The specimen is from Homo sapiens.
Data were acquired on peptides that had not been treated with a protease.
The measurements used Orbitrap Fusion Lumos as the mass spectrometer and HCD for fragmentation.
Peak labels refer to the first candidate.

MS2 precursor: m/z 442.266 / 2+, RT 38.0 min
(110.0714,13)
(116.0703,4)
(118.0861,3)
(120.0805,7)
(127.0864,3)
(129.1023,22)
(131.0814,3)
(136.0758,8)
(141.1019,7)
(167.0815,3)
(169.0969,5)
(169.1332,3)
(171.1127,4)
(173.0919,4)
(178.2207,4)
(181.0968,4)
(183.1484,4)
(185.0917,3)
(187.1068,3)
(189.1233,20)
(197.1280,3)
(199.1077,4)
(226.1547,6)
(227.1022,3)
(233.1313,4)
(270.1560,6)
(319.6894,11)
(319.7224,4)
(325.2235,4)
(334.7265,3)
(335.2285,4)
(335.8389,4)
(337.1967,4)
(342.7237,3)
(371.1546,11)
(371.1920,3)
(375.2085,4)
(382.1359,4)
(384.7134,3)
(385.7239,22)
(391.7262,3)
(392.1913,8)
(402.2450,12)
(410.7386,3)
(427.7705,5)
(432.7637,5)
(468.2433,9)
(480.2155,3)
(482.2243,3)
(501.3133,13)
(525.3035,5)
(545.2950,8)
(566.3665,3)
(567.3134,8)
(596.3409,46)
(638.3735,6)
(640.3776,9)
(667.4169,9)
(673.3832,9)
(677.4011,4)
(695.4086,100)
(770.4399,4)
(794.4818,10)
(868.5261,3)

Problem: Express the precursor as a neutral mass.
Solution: First m/z − 1.00728, then × 2: 882.517 Da.

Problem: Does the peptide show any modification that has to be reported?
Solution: No, nothing to report.

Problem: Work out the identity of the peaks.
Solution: 695.4086 -> b7 | 596.3409 -> b6 | 189.1233 -> y2 | 794.4818 -> b8 | 667.4169 -> a7 | 468.2433 -> PVEAA internal | 567.3134 -> PVEAAV internal | 226.1547 -> b2 | 525.3035 -> b5 | 171.1127 -> y2-H2O | 677.4011 -> b7-H2O | 325.2235 -> b3 | 371.1920 -> VEAA internal

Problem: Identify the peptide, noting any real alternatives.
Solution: KPVEAAVVA (confidence 99%)